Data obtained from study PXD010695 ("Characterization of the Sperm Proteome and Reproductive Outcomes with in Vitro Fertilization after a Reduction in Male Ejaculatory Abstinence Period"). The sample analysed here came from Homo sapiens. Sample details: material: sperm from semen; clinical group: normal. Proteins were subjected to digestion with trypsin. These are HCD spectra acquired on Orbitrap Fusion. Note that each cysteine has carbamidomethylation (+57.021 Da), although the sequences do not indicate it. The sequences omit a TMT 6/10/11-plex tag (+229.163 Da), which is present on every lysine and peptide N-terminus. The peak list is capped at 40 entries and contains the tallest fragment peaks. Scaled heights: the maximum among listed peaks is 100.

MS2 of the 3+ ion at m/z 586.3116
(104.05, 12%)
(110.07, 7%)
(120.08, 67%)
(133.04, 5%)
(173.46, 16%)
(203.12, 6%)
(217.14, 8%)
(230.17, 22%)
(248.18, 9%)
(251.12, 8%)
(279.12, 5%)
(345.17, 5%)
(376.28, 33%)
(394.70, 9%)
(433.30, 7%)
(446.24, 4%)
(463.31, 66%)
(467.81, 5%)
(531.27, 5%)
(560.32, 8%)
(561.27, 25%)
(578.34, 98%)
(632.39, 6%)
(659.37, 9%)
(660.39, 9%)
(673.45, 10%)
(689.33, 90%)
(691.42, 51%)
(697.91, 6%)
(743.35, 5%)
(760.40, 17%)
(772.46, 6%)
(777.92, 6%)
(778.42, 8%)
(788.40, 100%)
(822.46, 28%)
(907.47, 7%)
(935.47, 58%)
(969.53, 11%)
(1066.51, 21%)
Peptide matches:
1. SEDQVFMIDSK: 99%
Modifications: only the fixed ones
Chemical formula: C71[13C]8H127N15[15N]2O25S
Theoretical neutral mass: 1755.9119 Da
Error: +0.6 ppm
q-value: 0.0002
Protein's organism: Homo sapiens
Neutral mass: 1755.913 Da
Residues the ladder does not order: S1-E2
Assigned peaks:
(104.05, 12%) "M immonium"
(110.07, 7%) "?"
(120.08, 67%) "F immonium"
(133.04, 5%) "?"
(173.46, 16%) "?"
(203.12, 6%) "?"
(217.14, 8%) "?"
(230.17, 22%) "tag ion"
(248.18, 9%) "?"
(251.12, 8%) "FM-CO internal"
(279.12, 5%) "FM internal"
(345.17, 5%) "?"
(376.28, 33%) "y1"
(394.70, 9%) "?"
(433.30, 7%) "?"
(446.24, 4%) "b2"
(463.31, 66%) "y2"
(467.81, 5%) "?"
(531.27, 5%) "?"
(560.32, 8%) "?"
(561.27, 25%) "b3"
(578.34, 98%) "y3"
(632.39, 6%) "?"
(659.37, 9%) "?"
(660.39, 9%) "?"
(673.45, 10%) "?"
(689.33, 90%) "b4"
(691.42, 51%) "y4"
(697.91, 6%) "?"
(743.35, 5%) "?"
(760.40, 17%) "a5"
(772.46, 6%) "?"
(777.92, 6%) "?"
(778.42, 8%) "?"
(788.40, 100%) "b5"
(822.46, 28%) "y5"
(907.47, 7%) "a6"
(935.47, 58%) "b6"
(969.53, 11%) "y6"
(1066.51, 21%) "b7"